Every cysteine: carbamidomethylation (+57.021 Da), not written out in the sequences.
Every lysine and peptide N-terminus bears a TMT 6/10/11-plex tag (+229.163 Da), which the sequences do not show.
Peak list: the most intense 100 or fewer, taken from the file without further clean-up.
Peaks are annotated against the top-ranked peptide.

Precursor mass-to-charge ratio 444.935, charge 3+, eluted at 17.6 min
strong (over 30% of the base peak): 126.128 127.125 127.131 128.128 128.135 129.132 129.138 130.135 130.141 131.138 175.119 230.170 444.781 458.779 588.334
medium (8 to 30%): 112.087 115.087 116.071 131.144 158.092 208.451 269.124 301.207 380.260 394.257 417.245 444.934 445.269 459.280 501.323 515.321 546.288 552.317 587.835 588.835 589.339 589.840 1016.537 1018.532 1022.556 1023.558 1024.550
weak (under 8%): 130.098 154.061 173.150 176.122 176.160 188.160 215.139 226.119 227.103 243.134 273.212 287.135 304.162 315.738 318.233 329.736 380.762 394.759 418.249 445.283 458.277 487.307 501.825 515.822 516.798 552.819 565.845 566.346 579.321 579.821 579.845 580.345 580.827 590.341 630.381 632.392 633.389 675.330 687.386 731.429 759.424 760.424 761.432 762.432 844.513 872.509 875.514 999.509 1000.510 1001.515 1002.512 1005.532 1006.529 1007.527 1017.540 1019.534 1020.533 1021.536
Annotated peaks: 175.119 = y1 +R, 304.162 = y2 +E, 417.245 = y3 +L, 546.288 = y4 +E, 675.330 = y5 +E, 516.798 = y6^2+ +K, 301.207 = b1 +A, 329.736 = b2^2+ +K, 394.257 = b3^2+ +E, 458.779 = b4^2+ +E, 515.321 = b5^2+ +L, 579.845 = b6^2+ +E, 158.092 = y1-17, 287.135 = y2-17, 273.212 = a1, 444.934 = precursor^3+, 112.087 = immonium R-17, 230.170 = intact tag, 126.128 = tag reporter, 127.125 = tag reporter, 127.131 = tag reporter, 128.128 = tag reporter, 128.135 = tag reporter, 129.132 = tag reporter, 129.138 = tag reporter, 130.135 = tag reporter, 130.141 = tag reporter, 131.138 = tag reporter, 131.144 = tag reporter, 176.122 = y1 13C, 394.759 = b3^2+ 13C, 418.249 = y3 13C, 445.269 = precursor^3+ 13C, 459.280 = b4^2+ 13C, 515.822 = b5^2+ 13C, 580.345 = b6^2+ 13C
Ranking:
1. AKEELER	very high, 99%
PTMs: only the fixed ones
Molecular formula: C52[13C]8H103N13[15N]2O18
Share of listed intensity explained: 71%
Bond coverage: 6 of 6
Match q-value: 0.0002
Residues the ladder does not order: none

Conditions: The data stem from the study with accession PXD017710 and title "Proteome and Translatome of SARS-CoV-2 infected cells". Organism of origin: Homo sapiens. Sample conditions: run type: fraction series; material: cells; fraction: 3. The proteins had been digested by trypsin. How were the spectra acquired? On Q Exactive HF, using HCD.